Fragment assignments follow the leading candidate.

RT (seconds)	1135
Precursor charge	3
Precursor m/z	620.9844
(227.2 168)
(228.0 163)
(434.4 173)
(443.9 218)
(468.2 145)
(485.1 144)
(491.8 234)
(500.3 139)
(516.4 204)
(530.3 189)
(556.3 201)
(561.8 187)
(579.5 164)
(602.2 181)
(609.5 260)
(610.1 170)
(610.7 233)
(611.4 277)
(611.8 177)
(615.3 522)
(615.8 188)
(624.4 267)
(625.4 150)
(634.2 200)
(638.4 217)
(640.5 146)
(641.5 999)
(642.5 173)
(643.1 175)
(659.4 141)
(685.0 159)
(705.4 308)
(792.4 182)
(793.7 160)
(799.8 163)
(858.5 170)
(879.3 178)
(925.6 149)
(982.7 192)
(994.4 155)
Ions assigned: 434.4 b8++, 491.8 b9++ or b15+++, 615.3 precursor-H2O+++, 624.4 b6-NH3, 634.2 y6, 641.5 b6, 642.5 b6 isotope, 705.4 y7, 792.4 y8, 879.3 y9, 982.7 b9, 994.4 y10
Interpretation: RVGTVKPEDSSASASNQK (0.90)
PTMs: none
Calculated monoisotopic mass: 1859.9337 Da
Error: -1.3 ppm
Share of listed intensity explained: 42%
Cleavages seen: 6 of 17
Order not fixed by the main ion series: R1-K6, P7-E8, S13-K18

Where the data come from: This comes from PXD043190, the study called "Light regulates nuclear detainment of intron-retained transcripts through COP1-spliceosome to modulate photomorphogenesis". The analysed material came from Arabidopsis thaliana. Recorded for this sample: genotype: DCS6 overexpression (YFP tag); treatment: immunoprecipitation bait DCS6 (YFP tag). Peptides were generated by digestion with trypsin. Acquired on Orbitrap Fusion with HCD. MS2 resolution: low (0.5 m/z tolerance).